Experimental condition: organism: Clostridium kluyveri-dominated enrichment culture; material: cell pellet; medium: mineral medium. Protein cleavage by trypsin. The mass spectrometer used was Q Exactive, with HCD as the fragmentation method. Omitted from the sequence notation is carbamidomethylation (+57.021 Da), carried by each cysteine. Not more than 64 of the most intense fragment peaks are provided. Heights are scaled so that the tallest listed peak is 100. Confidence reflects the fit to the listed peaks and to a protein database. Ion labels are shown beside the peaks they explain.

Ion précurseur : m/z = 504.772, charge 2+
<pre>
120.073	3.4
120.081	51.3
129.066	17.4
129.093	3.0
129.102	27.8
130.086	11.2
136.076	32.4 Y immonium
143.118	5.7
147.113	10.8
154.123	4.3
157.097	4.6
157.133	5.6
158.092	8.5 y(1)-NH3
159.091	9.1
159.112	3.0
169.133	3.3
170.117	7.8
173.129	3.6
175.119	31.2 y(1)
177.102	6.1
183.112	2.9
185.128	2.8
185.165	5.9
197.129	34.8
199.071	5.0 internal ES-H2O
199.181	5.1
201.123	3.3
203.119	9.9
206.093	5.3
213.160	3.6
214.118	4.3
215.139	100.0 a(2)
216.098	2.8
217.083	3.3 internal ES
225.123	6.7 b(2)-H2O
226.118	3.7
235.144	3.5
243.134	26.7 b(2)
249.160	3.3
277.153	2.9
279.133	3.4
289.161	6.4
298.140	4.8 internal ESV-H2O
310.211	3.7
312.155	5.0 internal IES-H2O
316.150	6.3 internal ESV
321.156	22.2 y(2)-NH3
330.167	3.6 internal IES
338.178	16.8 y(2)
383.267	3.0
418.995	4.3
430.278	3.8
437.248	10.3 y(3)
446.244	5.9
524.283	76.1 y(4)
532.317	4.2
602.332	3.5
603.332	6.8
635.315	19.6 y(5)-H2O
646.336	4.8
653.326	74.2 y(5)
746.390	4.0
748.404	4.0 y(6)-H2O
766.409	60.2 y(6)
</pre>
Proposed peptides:
  EIIESVYR (prob. 0.99)
Formula: C45H73N11O15; Calculated mass: 1007.5288 Da; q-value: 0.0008; Stretches of unproven order: E1-I2